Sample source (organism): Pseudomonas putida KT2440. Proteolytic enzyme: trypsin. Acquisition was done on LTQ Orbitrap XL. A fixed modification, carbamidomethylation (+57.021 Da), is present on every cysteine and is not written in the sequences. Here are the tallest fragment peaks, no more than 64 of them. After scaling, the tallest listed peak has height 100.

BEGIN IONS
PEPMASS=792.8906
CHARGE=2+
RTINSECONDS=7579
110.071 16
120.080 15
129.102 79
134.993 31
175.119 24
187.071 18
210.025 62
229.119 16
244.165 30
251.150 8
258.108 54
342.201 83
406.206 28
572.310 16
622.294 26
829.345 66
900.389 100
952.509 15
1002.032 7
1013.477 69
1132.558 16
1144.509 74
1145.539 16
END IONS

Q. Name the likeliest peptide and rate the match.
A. LDIVMIAGNHDSGSR - 0.99

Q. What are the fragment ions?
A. 175.119 y1, 406.206 y4, 829.345 y8, 900.389 y9, 1013.477 y10, 1144.509 y11, 622.294 y12²⁺, 229.119 b2, 342.201 b3, 572.310 b5, 110.071 imm. H

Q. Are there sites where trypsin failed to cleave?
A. No missed cleavages.

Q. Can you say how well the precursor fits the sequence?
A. The m/z calculates to 792.8936, so the error is -3.7 ppm.

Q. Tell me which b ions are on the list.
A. b2, b3 and b5.

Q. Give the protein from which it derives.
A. Nuclease SbcCD subunit D (sbcD, Q88LB0), residues 77 to 91.